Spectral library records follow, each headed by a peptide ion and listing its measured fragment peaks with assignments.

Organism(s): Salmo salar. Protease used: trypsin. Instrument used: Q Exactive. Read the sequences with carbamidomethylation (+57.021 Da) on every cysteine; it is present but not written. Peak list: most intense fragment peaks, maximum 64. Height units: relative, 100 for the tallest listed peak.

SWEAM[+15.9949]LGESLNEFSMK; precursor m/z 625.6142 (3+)
159.091 13 immonium W
173.128 21
184.073 14
187.086 23
201.087 17 internal-EA
210.026 13
221.128 68
246.123 50 a2
249.124 18
274.119 49 b2
278.153 12 y2
288.196 6
300.155 7 internal-LGE
306.145 20
314.116 9
332.126 11
346.140 6
365.185 39 y3
377.216 6
385.149 5 b3-H2O
391.159 12 internal-NEF
403.159 20 b3
435.271 5
444.212 3
456.187 14 b4-H2O
460.181 8
474.199 24 b4
478.192 7 internal-NEFS
502.223 2
512.258 35 y4
529.239 8
542.257 3
548.355 10
573.264 3
577.239 3
587.216 10
591.292 2
605.237 12
623.283 7 y5-H2O
641.295 24 y5
661.439 13
707.329 6
718.321 10
732.477 29
738.310 16 y6-NH3
755.338 90 y6
766.305 3
847.503 48
851.389 3 y7-NH3
868.420 25 y7
904.380 2
938.438 3 y8-NH3
946.557 11
955.455 43 y8
971.462 2
1003.593 100
1066.472 2 y9-H2O
1084.493 9 y9
1106.472 2
1123.508 8 y10-H2O
1141.519 22 y10
1254.595 8 y11
Confidence in the match: 0.99